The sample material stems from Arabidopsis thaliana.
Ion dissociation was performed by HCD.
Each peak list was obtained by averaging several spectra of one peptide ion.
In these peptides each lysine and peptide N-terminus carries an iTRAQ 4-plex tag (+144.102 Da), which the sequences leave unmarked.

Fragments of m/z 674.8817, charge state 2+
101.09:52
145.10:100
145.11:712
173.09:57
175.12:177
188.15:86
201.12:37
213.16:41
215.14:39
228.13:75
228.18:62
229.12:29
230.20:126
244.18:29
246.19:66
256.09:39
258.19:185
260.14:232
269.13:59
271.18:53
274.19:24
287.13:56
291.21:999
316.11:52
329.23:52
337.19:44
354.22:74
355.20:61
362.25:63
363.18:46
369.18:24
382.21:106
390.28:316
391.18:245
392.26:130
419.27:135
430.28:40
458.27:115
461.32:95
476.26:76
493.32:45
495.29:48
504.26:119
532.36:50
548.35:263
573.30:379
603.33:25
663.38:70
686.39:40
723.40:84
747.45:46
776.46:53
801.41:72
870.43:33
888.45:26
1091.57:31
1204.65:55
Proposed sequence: LAEDIDSAVK (99%)
Monoisotopic mass: 1347.7489 Da | Share of listed intensity explained: 58% | Bonds covered: 9 of 9 | Residues whose order the peaks leave open: none
Peak identities:
101.09:52 "unknown"
145.10:100 "unknown"
145.11:712 "cleaved tag"
173.09:57 "unknown"
175.12:177 "unknown"
188.15:86 "unknown"
201.12:37 "int DI-CO"
213.16:41 "unknown"
215.14:39 "unknown"
228.13:75 "unknown"
228.18:62 "unknown"
229.12:29 "int DI"
230.20:126 "a1"
244.18:29 "unknown"
246.19:66 "unknown"
256.09:39 "unknown"
258.19:185 "b1"
260.14:232 "unknown"
269.13:59 "unknown"
271.18:53 "unknown"
274.19:24 "y1-NH3"
287.13:56 "unknown"
291.21:999 "y1"
316.11:52 "int AED"
329.23:52 "b2"
337.19:44 "unknown"
354.22:74 "unknown"
355.20:61 "unknown"
362.25:63 "unknown"
363.18:46 "unknown"
369.18:24 "unknown"
382.21:106 "unknown"
390.28:316 "y2"
391.18:245 "unknown"
392.26:130 "unknown"
419.27:135 "unknown"
430.28:40 "a3"
458.27:115 "b3"
461.32:95 "y3"
476.26:76 "unknown"
493.32:45 "unknown"
495.29:48 "unknown"
504.26:119 "unknown"
532.36:50 "unknown"
548.35:263 "y4"
573.30:379 "b4"
603.33:25 "unknown"
663.38:70 "y5"
686.39:40 "b5"
723.40:84 "unknown"
747.45:46 "unknown"
776.46:53 "y6"
801.41:72 "b6"
870.43:33 "b7-H2O"
888.45:26 "b7"
1091.57:31 "y9"
1204.65:55 "unknown"